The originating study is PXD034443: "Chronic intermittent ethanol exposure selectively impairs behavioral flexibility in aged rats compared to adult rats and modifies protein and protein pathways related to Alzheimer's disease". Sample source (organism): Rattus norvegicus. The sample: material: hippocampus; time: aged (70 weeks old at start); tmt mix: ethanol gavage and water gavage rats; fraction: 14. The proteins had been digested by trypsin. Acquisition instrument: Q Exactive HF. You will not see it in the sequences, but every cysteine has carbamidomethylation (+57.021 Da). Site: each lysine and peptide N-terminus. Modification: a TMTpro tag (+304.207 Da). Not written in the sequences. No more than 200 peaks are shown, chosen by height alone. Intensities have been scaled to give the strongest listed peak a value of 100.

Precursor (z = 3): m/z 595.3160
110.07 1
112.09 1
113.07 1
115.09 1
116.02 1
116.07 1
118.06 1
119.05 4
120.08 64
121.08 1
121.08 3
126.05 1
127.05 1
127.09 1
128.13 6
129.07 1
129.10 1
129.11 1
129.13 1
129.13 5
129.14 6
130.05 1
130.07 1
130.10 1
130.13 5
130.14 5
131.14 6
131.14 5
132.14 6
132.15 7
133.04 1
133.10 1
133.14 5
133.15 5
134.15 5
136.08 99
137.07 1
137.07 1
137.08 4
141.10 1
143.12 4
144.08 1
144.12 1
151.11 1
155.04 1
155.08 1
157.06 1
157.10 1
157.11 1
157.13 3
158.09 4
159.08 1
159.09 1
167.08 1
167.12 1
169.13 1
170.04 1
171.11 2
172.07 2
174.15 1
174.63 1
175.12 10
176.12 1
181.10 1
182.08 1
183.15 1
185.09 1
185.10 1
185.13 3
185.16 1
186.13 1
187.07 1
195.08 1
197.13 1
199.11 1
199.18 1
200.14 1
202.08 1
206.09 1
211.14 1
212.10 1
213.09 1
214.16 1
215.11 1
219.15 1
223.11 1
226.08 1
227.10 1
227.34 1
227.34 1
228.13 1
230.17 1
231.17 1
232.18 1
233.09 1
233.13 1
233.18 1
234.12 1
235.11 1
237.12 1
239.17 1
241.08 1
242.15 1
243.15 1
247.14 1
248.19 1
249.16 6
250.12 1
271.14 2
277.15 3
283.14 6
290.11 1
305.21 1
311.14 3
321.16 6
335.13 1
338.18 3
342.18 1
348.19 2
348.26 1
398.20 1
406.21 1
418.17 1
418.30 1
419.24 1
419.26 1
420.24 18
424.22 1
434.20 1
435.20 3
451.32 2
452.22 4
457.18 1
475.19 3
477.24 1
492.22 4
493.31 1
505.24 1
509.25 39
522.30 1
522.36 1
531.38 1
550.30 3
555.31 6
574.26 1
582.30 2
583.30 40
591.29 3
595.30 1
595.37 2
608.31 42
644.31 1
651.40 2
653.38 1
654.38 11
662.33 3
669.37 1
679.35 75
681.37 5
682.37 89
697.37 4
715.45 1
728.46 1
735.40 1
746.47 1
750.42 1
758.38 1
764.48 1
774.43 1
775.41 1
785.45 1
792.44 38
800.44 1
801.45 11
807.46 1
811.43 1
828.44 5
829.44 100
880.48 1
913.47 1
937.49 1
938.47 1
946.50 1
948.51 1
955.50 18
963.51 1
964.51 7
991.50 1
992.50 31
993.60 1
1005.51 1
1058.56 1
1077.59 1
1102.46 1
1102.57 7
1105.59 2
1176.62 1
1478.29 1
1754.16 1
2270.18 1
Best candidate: DYVFYLAVGNYR, very strong
Mods: only the fixed ones
Intensity explained: 92%
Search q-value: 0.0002
From protein: Mitochondrial fission 1 protein (Fis1, P84817)
Position in protein: 72-83
Order not fixed by the main ion series: none
Assignments:
- 175.12: y1
- 338.18: y2
- 452.22: y3
- 509.25: y4
- 608.31: y5
- 679.35: y6
- 792.44: y7
- 955.50: y8
- 1102.57: y9
- 420.24: b1
- 583.30: b2
- 682.37: b3
- 829.44: b4
- 992.50: b5
- 1105.59: b6
- 1176.62: b7
- 157.11: y1-H2O
- 158.09: y1-NH3
- 321.16: y2-NH3
- 435.20: y3-NH3
- 492.22: y4-NH3
- 591.29: y5-NH3
- 662.33: y6-NH3
- 775.41: y7-NH3
- 938.47: y8-NH3
- 811.43: b4-H2O
- 555.31: a2
- 654.38: a3
- 801.45: a4
- 964.51: a5
- 1077.59: a6
- 129.10: VG-CO internal
- 143.12: AV-CO internal
- 144.08: GN-CO internal
- 157.10: VG internal
- 157.13: LA-CO internal
- 171.11: AV internal
- 172.07: GN internal
- 185.13: LA internal
- 219.15: VF-CO internal
- 228.13: AVG internal
- 247.14: VF internal
- 249.16: YL-CO internal
- 271.14: VGN internal
- 277.15: YL internal
- 283.14: FY-CO internal
- 311.14: FY internal
- 335.13: GNY internal
- 342.18: AVGN internal
- 348.19: YLA internal
- 424.22: FYL internal
- 434.20: VGNY internal
- 112.09: immonium R-NH3
- 120.08: immonium F
- 129.11: immonium R
- 136.08: immonium Y
- 305.21: cleaved tag
- 128.13: tag reporter
- 129.13: tag reporter
- 129.13: tag reporter
- 129.14: tag reporter
- 130.13: tag reporter
- 130.14: tag reporter
- 131.14: tag reporter
- 131.14: tag reporter
- 132.14: tag reporter
- 132.15: tag reporter
- 133.14: tag reporter
- 133.15: tag reporter
- 134.15: tag reporter
- 121.08: immonium F M+1
- 137.08: immonium Y M+1
- 144.12: AV-CO internal M+1
- 176.12: y1 M+1
- 186.13: LA internal M+1